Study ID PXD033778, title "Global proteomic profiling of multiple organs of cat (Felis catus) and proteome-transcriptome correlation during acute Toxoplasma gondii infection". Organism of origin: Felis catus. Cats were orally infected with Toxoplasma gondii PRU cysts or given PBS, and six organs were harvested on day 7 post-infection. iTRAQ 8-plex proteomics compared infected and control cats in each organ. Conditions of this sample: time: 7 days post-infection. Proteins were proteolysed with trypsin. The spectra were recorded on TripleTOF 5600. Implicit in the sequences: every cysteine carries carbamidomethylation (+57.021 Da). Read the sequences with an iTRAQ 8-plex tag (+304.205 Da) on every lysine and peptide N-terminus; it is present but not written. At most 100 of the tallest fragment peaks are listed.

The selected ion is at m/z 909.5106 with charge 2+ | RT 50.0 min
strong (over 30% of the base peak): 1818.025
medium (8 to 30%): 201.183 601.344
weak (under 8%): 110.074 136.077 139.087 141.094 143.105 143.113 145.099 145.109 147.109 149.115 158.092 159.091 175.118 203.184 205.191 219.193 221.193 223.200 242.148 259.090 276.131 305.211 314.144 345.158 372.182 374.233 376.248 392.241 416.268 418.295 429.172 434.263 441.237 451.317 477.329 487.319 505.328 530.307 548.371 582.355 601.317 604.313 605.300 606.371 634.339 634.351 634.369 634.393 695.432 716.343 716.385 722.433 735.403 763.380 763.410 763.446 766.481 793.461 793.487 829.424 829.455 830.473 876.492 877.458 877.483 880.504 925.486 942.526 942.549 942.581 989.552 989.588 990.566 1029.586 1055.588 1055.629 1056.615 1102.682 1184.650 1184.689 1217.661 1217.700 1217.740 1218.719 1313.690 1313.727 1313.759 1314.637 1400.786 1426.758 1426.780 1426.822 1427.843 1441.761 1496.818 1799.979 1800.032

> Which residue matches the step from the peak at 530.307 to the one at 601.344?
The peaks are 71.037 apart, matching alanine (A) with residue mass 71.037.

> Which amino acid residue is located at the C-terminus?
It is arginine (R).

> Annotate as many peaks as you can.
y1-NH3 at 158.09; y1 at 175.12; cleaved tag at 305.21; internal ANQ at 314.14; b1 at 392.24; y3 at 416.27; internal DANQ at 429.17; a2 at 477.33; b2-H2O at 487.32; b2 at 505.33; y4 at 530.31; y5 at 601.34; a3 at 606.37; b3 at 634.37; b4 at 763.41; y7 at 829.46; b5 at 876.49; y8 at 942.53; b6 at 989.59; y9 at 1055.63; b7 at 1102.68; y10 at 1184.65; b8 at 1217.70; y11 at 1313.69; y12 at 1426.78; p at 1818.03

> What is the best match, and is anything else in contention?
SLEELLLDANQLR, very high

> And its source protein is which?
PDZ domain-containing protein (SCRIB, A0ABI7VWH2), residues 37 to 49 (not unique: other genes encoding it, 1).

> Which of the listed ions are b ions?
b1, b2, b3, b4, b5, b6, b7 and b8.

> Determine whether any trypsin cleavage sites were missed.
None present.

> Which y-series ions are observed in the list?
y1, y3, y4, y5, y7, y8, y9, y10, y11 and y12.